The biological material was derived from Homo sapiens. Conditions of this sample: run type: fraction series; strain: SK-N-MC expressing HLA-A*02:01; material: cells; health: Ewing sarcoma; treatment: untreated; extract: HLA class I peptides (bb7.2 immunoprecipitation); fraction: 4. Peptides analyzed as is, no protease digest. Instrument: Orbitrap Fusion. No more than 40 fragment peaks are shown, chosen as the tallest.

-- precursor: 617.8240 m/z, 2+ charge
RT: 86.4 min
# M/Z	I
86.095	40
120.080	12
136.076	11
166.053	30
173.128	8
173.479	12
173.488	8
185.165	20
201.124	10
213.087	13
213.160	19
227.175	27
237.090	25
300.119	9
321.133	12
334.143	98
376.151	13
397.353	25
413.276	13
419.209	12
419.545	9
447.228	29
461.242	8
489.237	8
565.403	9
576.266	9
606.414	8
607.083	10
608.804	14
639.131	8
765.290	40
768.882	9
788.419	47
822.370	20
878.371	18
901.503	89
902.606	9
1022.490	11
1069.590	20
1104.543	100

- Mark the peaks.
  immonium L/I (86.095), immonium Y (136.076), y1 (166.053), int(LS-CO) (173.128), a2 (185.165), int(LS) (201.124), int(PD) (213.087), b2 (213.160), int(LL) (227.175), y2 (237.090), int(SPD) (300.119), y3 (334.143), int(PDY) (376.151), b4 (413.276), y4 (447.228), int(PDYL) (489.237), b7 (788.419), y7 (822.370), b8 (901.503), y9 (1022.490), b10 (1069.590)

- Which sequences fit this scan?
  1. VLLSPDYLPAM[Oxidation] - 0.99

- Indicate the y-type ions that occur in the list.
  y1, y2, y3, y4, y7 and y9.

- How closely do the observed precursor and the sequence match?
  The theoretical m/z is 617.8230, which gives an error of +1.6 ppm.

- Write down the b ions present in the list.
  b2, b4, b7, b8 and b10.

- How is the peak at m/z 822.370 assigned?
  m/z 822.370 is y7: the last 7 residues (PDYLPAM), charge 1+.